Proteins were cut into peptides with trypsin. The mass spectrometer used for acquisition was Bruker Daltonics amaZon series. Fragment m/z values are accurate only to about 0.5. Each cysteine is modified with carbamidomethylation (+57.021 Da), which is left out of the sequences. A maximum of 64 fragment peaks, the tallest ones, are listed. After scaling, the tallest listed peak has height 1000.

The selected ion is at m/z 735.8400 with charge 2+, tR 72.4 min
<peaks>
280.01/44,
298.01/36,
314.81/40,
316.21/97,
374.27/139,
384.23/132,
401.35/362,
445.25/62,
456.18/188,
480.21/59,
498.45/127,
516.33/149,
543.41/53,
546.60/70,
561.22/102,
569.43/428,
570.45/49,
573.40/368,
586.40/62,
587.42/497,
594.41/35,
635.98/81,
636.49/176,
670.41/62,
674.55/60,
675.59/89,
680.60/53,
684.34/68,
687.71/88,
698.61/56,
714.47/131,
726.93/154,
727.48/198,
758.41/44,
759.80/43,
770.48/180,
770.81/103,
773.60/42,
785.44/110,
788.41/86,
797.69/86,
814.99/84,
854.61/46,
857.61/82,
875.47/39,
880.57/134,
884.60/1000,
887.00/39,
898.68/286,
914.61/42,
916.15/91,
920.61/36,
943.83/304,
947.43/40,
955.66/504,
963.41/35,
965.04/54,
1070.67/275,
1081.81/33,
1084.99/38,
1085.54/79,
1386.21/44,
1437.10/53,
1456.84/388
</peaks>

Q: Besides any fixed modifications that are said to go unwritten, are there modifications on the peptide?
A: No, nothing to report.

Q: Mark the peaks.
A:
m/z 384.23: y3-17
m/z 401.35: y3
m/z 498.45: b5-18 or y4-18
m/z 516.33: y4 or b5
m/z 569.43: b6-18
m/z 570.45: b6-18 13C
m/z 573.40: y5
m/z 587.42: b6
m/z 635.98: y12^2+
m/z 670.41: y13-18^2+
m/z 684.34: b7
m/z 726.93: p-18^2+
m/z 770.48: y7-17
m/z 785.44: b8
m/z 880.57: b9-18
m/z 884.60: y8
m/z 898.68: b9
m/z 955.66: y9
m/z 1070.67: b11

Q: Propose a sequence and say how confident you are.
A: LSADEAPTLGDPER
How sure: 99%
Alternative assignments: none

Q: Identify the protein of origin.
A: Acetyl-CoA decarbonylase/synthase complex, subunit delta (cdhD, A0A975B9A4), residues 260 to 273.

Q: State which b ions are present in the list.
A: b6, b7, b8, b9 and b11.

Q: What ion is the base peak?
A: m/z 884.60 is due to y8, that is, the last 8 residues (PTLGDPER), charge 1+.

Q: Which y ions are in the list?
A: y3, y5, y8, y9 and y12.